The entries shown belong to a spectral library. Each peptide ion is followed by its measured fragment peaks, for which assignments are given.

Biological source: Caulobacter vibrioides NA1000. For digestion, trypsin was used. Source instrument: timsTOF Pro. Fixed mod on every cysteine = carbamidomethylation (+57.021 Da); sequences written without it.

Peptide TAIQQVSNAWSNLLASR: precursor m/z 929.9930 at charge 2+
214.156 8
293.208 7
316.161 8 y3-NH3
328.174 7
333.187 28 y3
349.205 7
356.191 6 internal QQV
414.228 10 b4
440.208 9
446.272 11 y4
474.240 7
479.265 15
496.287 7
498.268 7
501.273 7
510.272 9
527.269 9
534.778 7
543.294 12
552.283 8
559.361 10 y5
560.354 7
582.366 9
610.297 7
617.359 7
625.336 12
629.312 7
641.360 35 b6
642.330 8
668.033 7
673.391 10 y6
694.316 7
760.430 41 y7
762.360 13
778.409 11 y14-H2O++
779.943 7
787.407 13 y14++
826.388 7
829.424 8
835.433 7 y15-NH3++
842.411 11
851.378 7
879.419 7
892.971 7
913.483 8 b9
921.472 18 parent-NH3++
921.500 7
921.986 7
922.986 8
932.487 7
946.474 12
946.515 30 y8
1017.540 42 y9
1018.573 8
1030.513 10
1065.522 8
1115.211 7
1134.570 8
1218.616 7 y11
1220.605 13
1247.640 10
1685.896 27
1858.963 52 parent
1858.984 100
Match probability: 99%

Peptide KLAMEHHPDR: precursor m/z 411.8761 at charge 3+
195.069 5
200.050 5
202.111 4
209.136 5
244.163 5
251.137 4
263.133 6
264.146 4
267.108 15 internal EH
275.125 6 internal HH
295.220 5
303.213 4
304.222 4
305.220 8
308.199 4
317.644 4
320.577 5
331.161 13 y5++
332.139 9
338.640 4
338.658 5
339.646 7
347.173 5 b6-NH3++
368.266 4
370.158 4
370.174 5 y3-NH3
380.144 7
386.161 9
387.198 100 y3
395.684 4 y6++
399.152 4
404.173 6
426.146 4
441.185 10
441.288 4
466.718 4
469.189 8 internal AMEH
496.725 8 y8++
497.222 11
497.235 6
506.248 7 y4-H2O
507.234 5 y4-NH3
524.252 29
524.260 41 y4
535.213 9 internal MEHH
548.290 4
556.283 11 b5-NH3
578.245 9
582.276 22
605.346 9
606.232 4
606.340 31
606.357 6
661.315 15 y5
662.332 19
678.286 9
682.367 7
716.409 8
790.348 12
790.364 10 y6
804.393 18
921.400 18 y7
992.438 12 y8
1105.522 13 y9
Match probability: 99%